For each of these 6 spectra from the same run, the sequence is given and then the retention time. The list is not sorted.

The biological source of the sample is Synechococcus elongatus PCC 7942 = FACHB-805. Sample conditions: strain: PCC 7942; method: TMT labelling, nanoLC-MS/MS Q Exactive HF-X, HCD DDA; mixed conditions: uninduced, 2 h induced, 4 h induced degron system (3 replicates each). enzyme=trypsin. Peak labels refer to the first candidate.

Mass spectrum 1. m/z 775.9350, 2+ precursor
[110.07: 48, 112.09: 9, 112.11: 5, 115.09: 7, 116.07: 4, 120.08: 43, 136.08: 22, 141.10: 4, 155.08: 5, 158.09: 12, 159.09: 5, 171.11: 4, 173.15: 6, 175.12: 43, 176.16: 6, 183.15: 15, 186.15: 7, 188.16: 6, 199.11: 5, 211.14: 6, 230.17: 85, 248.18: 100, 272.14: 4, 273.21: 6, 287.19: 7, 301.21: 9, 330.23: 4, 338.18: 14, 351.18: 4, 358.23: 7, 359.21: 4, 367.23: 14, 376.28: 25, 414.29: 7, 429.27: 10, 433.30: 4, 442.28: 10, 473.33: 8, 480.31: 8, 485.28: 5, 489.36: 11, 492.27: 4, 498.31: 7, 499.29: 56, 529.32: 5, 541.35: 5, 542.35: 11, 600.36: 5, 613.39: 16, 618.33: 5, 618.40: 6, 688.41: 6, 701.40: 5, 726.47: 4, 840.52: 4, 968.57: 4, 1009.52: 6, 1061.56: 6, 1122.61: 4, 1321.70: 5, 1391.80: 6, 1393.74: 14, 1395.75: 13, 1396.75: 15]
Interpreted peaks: 175.12 (y1), 1009.52 (y9), 1122.61 (y10), 287.19 (b1), 358.23 (b2), 429.27 (b3), 542.35 (b4), 613.39 (b5), 726.47 (b6), 840.52 (b7), 968.57 (b9), 158.09 (y1-17), 272.14 (y2-17), 330.23 (a2), 112.09 (Imm-R-17), 120.08 (Imm-F), 230.17 (intact tag)
Top candidate: [+229.1629]-GAAIAINAGFFNR
How sure: very strong, 99%
Alternatives: none close
RT (min): 67.8

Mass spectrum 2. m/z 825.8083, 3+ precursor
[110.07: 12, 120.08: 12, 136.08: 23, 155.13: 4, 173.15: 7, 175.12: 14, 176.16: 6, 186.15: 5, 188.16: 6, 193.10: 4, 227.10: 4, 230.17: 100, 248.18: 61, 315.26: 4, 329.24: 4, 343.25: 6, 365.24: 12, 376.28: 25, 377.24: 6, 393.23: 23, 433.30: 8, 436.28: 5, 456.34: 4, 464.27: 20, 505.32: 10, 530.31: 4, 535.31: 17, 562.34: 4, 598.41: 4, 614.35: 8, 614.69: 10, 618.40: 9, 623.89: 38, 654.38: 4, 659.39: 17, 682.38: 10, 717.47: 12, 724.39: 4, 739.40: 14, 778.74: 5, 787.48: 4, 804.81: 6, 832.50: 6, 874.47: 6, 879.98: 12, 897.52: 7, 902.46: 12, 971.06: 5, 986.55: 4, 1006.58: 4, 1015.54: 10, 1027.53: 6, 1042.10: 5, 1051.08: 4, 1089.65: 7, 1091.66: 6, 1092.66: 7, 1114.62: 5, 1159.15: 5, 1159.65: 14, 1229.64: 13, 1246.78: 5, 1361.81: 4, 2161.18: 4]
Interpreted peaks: 376.28 (y1), 505.32 (y2), 618.40 (y3), 717.47 (y4), 832.50 (y5), 1246.78 (y7), 623.89 (y7^2), 1361.81 (y8), 787.48 (y10^2), 897.52 (y12^2), 971.06 (y13^2), 1006.58 (y14^2), 1042.10 (y15^2), 393.23 (b1), 464.27 (b2), 535.31 (b3), 682.38 (b4), 739.40 (b5), 902.46 (b6), 1015.54 (b7), 1114.62 (b8), 1229.64 (b9), 879.98 (b12^2), 365.24 (a1), 436.28 (a2), 654.38 (a4), 874.47 (a6), 530.31 (internal DGK[+229.1629]), 120.08 (Imm-F), 136.08 (Imm-Y), 230.17 (intact tag)
Top candidate: [+229.1629]-YAAFGYLVDGK[+229.1629]DVLEK[+229.1629]
How sure: very strong, 99%
Alternatives: none close
RT (min): 78.4

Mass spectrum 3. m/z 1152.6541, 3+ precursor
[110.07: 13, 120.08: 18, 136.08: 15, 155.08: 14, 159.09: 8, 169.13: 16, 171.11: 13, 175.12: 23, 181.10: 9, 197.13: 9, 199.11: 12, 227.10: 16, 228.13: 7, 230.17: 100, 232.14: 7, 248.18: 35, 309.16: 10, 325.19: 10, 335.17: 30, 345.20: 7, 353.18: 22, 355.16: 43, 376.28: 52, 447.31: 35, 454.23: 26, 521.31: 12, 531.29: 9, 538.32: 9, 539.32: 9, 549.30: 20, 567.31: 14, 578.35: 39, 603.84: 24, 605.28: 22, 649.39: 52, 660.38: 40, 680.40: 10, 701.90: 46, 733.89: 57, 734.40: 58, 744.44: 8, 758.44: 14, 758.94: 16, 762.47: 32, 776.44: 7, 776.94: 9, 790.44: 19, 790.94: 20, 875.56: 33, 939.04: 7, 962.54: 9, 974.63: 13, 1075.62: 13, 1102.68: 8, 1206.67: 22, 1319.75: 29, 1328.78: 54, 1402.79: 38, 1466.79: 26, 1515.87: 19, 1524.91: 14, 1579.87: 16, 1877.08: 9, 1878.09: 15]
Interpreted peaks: 376.28 (y1), 447.31 (y2), 578.35 (y3), 649.39 (y4), 762.47 (y5), 875.56 (y6), 974.63 (y7), 1102.68 (y8), 1328.78 (y10), 1524.91 (y12), 1877.08 (y16), 939.04 (y16^2), 605.28 (b3), 962.54 (b4), 1075.62 (b5), 538.32 (b5^2), 1206.67 (b6), 603.84 (b6^2), 1319.75 (b7), 660.38 (b7^2), 1466.79 (b8), 733.89 (b8^2), 1579.87 (b9), 790.44 (b9^2), 1402.79 (b8-64), 1515.87 (b9-64), 155.08 (internal PG), 169.13 (internal PV-28), 171.11 (internal PT-28), 181.10 (internal PT-18), 197.13 (internal PV), 199.11 (internal PT), 227.10 (internal PE), 228.13 (internal QV), 353.18 (internal PGPT), 355.16 (internal PEQ), 454.23 (internal VPEQ), 549.30 (internal PGPTPV), 567.31 (internal PEQVL), 680.40 (internal PEQVLL), 230.17 (intact tag), 734.40 (b8^2+i), 790.94 (b9^2+i), 1878.09 (y16+i)
Top candidate: [+229.1629]-MEDK[+229.1629]LMLM[+15.9949]IPGPTPVPEQVLLAMAK[+229.1629]
How sure: very strong, 99%
Alternatives: none close
RT (min): 101.3

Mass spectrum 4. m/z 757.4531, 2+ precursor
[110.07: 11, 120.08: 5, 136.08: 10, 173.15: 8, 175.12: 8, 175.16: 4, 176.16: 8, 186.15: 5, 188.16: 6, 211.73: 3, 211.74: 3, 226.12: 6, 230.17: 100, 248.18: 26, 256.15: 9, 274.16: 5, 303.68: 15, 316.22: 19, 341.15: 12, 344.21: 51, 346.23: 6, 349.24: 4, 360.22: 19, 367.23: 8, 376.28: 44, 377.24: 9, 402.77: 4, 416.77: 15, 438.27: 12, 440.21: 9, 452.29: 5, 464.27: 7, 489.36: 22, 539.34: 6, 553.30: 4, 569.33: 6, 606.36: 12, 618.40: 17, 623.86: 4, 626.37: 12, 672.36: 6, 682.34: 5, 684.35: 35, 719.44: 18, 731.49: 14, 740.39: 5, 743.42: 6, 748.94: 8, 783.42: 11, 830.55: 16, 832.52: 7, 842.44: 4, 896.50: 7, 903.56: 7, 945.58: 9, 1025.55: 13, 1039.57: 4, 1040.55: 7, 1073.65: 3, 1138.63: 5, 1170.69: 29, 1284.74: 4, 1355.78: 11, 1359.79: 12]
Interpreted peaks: 376.28 (y1), 489.36 (y2), 618.40 (y3), 731.49 (y4), 830.55 (y5), 945.58 (y6), 1170.69 (y8), 344.21 (b1), 569.33 (b3), 684.35 (b4), 783.42 (b5), 896.50 (b6), 1025.55 (b7), 1138.63 (b8), 316.22 (a1), 748.94 (precursor-17^2), 341.15 (internal PQD), 440.21 (internal PQDV), 553.30 (internal PQDVL), 682.34 (internal PQDVLE), 230.17 (intact tag)
Top candidate: [+229.1629]-NPQDVLEIK[+229.1629]
How sure: very strong, 99%
Alternatives: none close
RT (min): 58.5

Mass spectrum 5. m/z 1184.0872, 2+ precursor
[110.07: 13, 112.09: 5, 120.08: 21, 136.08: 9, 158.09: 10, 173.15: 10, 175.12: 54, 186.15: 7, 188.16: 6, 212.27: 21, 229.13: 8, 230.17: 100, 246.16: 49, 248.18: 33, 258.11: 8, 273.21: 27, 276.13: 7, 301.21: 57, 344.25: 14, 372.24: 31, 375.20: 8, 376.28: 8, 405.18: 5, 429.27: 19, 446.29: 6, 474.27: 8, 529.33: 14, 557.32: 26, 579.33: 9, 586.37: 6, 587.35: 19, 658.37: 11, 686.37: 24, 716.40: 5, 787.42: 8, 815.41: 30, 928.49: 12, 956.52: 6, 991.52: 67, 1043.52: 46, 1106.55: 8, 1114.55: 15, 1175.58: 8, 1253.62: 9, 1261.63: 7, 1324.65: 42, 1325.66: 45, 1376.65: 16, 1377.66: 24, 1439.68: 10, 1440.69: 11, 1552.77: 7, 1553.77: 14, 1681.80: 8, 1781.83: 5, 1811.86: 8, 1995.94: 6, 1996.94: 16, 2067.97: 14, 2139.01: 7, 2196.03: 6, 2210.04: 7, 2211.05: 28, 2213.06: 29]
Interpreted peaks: 175.12 (y1), 246.16 (y2), 375.20 (y3), 474.27 (y4), 587.35 (y5), 716.40 (y6), 991.52 (y8), 1106.55 (y9), 1253.62 (y10), 1324.65 (y11), 1439.68 (y12), 1552.77 (y13), 1681.80 (y14), 1995.94 (y17), 301.21 (b1), 372.24 (b2), 429.27 (b3), 557.32 (b4), 686.37 (b5), 815.41 (b6), 928.49 (b7), 1043.52 (b8), 1114.55 (b9), 1261.63 (b10), 1376.65 (b11), 158.09 (y1-17), 229.13 (y2-17), 273.21 (a1), 344.25 (a2), 529.33 (a4), 658.37 (a5), 787.42 (a6), 1175.58 (precursor-17^2), 258.11 (internal QE), 276.13 (internal FQ), 405.18 (internal FQE), 112.09 (Imm-R-17), 120.08 (Imm-F), 230.17 (intact tag), 1325.66 (y11+i), 1377.66 (b11+i), 1440.69 (y12+i)
Top candidate: [+229.1629]-AAGQEELDAFDFQELVEAR
How sure: very strong, 99%
Alternatives: none close
RT (min): 89.6

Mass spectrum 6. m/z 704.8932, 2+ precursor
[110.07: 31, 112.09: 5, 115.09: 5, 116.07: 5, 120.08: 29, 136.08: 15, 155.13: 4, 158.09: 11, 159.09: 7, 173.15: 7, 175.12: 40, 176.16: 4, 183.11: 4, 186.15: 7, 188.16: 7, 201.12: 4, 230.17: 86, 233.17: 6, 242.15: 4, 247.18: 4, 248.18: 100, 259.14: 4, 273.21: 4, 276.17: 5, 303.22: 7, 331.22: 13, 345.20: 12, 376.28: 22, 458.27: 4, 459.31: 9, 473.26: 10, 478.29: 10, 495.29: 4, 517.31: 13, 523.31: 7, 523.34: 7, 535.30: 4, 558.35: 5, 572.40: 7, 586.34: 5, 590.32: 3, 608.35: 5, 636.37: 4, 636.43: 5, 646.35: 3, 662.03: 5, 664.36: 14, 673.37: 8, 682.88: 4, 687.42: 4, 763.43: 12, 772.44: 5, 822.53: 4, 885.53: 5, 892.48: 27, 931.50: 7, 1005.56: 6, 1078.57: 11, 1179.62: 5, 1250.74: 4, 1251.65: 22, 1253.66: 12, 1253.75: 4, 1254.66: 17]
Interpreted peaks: 175.12 (y1), 276.17 (y2), 517.31 (y4), 646.35 (y5), 931.50 (y7), 1078.57 (y8), 331.22 (b1), 478.29 (b2), 664.36 (b3), 763.43 (b4), 892.48 (b5), 1005.56 (b6), 158.09 (y1-17), 259.14 (y2-17), 303.22 (a1), 636.37 (a3), 112.09 (Imm-R-17), 120.08 (Imm-F), 159.09 (Imm-W), 230.17 (intact tag)
Top candidate: [+229.1629]-TFWVELQTR
How sure: very strong, 99%
Alternatives: none close
Apparently also in the isolation window: [+229.1629]-DQLSVIFK[+229.1629] (2+), giving 376.28 (y1), 473.26 (b2), 523.34 (y2), 586.34 (b3), 636.43 (y3), 673.37 (b4), 772.44 (b5), 822.53 (y5), 885.53 (b6)
RT (min): 69.0